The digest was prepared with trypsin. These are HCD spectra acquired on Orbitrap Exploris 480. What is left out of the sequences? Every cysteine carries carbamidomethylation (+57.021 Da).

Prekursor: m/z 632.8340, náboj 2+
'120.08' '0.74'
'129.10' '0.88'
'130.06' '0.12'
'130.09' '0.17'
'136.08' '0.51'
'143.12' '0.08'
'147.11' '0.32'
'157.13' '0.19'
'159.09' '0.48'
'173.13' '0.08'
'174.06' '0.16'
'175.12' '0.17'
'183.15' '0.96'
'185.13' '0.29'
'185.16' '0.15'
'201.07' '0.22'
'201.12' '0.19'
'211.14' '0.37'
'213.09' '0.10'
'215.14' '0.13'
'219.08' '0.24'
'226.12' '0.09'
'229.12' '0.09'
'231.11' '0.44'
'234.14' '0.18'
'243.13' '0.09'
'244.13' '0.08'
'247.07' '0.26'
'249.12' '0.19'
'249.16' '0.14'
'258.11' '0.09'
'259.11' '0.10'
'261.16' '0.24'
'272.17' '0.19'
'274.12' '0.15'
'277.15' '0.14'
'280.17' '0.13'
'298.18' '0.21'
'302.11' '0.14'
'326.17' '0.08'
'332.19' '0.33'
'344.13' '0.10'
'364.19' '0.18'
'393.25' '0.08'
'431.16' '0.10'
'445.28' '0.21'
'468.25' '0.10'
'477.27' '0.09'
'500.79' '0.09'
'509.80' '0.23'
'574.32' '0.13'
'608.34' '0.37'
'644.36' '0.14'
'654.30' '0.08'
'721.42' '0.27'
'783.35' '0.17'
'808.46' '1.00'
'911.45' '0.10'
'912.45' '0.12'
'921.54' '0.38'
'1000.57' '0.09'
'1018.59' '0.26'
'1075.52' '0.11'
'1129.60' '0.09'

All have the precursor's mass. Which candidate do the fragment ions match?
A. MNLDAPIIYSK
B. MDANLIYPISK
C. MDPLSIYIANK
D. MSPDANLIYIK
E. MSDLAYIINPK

C, i.e. MDPLSIYIANK.

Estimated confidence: secure
Marked peaks: 147.11 y1 +K | 261.16 y2 +N | 332.19 y3 +A | 445.28 y4 +I | 608.34 y5 +Y | 721.42 y6 +I | 808.46 y7 +S | 921.54 y8 +L | 1018.59 y9 +P | 509.80 y9^2+ | 247.07 b2 +MD | 344.13 b3 +P | 129.10 y1-H2O | 130.09 y1-NH3 | 244.13 y2-NH3 | 500.79 y9-H2O^2+ | 219.08 a2 | 280.17 internal-PLS-H2O | 298.18 internal-PLS | 364.19 internal-SIY | 477.27 internal-LSIY | 574.32 internal-PLSIY | 136.08 Y immonium